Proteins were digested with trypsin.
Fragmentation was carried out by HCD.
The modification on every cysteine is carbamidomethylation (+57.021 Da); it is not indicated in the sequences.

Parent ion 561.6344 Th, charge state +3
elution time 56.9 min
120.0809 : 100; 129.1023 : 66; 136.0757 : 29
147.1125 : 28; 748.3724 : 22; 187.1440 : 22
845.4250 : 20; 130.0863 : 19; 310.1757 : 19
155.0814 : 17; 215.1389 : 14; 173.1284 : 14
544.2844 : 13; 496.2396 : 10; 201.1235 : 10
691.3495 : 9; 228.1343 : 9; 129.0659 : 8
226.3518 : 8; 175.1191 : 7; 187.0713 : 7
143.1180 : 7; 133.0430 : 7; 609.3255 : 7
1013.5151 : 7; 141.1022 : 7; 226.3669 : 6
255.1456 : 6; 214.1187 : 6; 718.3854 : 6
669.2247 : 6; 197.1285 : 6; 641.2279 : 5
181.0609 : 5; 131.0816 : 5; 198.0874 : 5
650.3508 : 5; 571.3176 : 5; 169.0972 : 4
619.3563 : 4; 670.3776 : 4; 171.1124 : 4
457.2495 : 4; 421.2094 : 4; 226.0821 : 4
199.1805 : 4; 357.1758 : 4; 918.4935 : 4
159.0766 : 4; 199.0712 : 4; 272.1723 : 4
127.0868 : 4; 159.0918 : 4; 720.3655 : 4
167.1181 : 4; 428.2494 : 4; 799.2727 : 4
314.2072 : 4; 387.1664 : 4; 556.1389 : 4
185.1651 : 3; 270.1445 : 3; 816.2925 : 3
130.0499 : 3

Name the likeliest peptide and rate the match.
TLVNLEPAPGFSANPR [99%]

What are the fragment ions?
- Imm-F, 120.08
- y7, 748.37
- a2, 187.14
- y8, 845.43
- b2, 215.14
- y5, 544.28
- y6, 691.35
- y1, 175.12
- y10, 1013.52
- y2-NH3, 255.15
- b2-H2O, 197.13
- b6, 670.38
- y4, 457.25
- internal NLE, 357.18
- b9-NH3, 918.49
- y2, 272.17
- b4, 428.25
- b3, 314.21